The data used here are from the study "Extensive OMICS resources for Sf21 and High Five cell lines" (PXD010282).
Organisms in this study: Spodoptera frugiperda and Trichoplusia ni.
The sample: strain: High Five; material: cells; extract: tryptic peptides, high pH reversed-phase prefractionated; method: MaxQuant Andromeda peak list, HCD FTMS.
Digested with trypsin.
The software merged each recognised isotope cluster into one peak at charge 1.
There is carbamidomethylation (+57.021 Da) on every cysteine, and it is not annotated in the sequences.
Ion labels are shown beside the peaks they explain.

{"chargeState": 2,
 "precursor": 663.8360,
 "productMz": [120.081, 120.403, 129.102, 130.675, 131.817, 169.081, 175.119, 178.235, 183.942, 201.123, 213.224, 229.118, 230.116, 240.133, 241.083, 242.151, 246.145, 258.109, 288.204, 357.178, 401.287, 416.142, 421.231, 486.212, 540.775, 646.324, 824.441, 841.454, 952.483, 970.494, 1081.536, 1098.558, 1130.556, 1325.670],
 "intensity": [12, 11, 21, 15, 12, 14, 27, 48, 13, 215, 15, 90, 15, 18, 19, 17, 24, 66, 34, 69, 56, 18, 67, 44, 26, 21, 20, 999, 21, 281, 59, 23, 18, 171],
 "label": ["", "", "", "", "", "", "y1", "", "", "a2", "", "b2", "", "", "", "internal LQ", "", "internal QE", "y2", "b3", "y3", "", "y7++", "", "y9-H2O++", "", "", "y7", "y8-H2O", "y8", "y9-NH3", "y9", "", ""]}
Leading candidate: DLQEPNNDIIR (99%)
Modifications: none
Elemental formula: C55H91N17O21
Calculated monoisotopic mass: 1325.6575 Da
Error: -0.1 ppm
Intensity explained: 80%
Bond coverage: 6 of 10
Protein match: Microtubule-associated protein 1A-like (LOC113508695, A0A7E5X2Y6)
Position in protein: 795-805
Precursor neutral mass: 1325.657 Da
Order not shown by the fragments: D1-L2, P5-D8